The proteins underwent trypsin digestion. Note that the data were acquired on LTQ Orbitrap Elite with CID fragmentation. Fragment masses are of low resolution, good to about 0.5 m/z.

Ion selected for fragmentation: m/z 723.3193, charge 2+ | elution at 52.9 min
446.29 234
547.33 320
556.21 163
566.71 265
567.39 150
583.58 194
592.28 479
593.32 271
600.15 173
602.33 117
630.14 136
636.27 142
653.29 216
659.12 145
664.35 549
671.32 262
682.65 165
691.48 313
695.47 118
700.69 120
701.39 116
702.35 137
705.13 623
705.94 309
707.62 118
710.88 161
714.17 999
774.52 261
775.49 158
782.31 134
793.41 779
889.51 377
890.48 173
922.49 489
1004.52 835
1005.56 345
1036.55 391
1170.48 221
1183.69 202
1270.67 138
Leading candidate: FDFNEEAM[Oxidation]AVEK
Confidence in the match: 0.99
Modifications: oxidation on M8
Calculated monoisotopic mass: 1444.6180 Da
Mass error: +4.1 ppm
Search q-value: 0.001
Identified fragments:
446.29 → y_4
593.32 → y_5 +M[Oxidation]
664.35 → y_6 +A
793.41 → y_7 +E
922.49 → y_8 +E
1036.55 → y_9 +N
1183.69 → y_10 +F
592.28 → y_10^2
653.29 → b_5
782.31 → b_6 +E
1170.48 → b_10
636.27 → b_5-NH3
714.17 → precursor-H2O^2